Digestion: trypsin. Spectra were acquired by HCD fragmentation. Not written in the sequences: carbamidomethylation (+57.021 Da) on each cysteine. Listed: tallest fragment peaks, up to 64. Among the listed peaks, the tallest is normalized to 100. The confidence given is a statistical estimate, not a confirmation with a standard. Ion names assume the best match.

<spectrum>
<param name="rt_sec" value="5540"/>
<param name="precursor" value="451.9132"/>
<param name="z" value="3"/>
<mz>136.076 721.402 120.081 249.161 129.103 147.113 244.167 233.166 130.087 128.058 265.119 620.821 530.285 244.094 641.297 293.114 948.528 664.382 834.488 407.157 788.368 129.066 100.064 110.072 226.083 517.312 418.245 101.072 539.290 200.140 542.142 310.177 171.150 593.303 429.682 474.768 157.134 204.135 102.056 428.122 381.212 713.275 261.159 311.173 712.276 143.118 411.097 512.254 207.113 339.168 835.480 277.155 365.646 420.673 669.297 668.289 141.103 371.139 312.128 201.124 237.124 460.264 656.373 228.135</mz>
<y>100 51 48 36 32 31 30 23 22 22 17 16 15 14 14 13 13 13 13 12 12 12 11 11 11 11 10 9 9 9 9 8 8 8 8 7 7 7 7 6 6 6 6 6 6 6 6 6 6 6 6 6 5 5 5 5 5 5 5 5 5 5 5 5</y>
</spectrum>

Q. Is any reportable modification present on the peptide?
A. No modifications to list.

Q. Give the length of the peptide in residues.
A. The peptide is 11 residues long.

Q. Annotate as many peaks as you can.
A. 102.06 immonium E | 120.08 immonium F | 129.10 y1-H2O+ | 130.09 y1-NH3+ | 136.08 immonium Y | 147.11 y1+ | 200.14 int. NL-CO | 226.08 int. EN-H2O | 228.14 int. NL | 244.09 int. EN | 249.16 a2+ | 265.12 int. YE-CO | 277.16 b2+ | 293.11 int. YE | 407.16 int. YEN | 418.25 y3+ | 474.77 y8++ | 517.31 y4+ | 530.29 y9-H2O++ | 539.29 y9++ | 620.82 y10++ | 664.38 y5+ | 721.40 y6+ | 834.49 y7+ | 948.53 y8+

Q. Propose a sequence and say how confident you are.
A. LYENLGFVRDK
Conf.: 0.99

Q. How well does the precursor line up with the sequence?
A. Computed m/z 451.9102, giving +6.6 ppm error.

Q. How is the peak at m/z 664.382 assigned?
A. Identity of m/z 664.382: y5+ - the last 5 residues (FVRDK), charge 1+.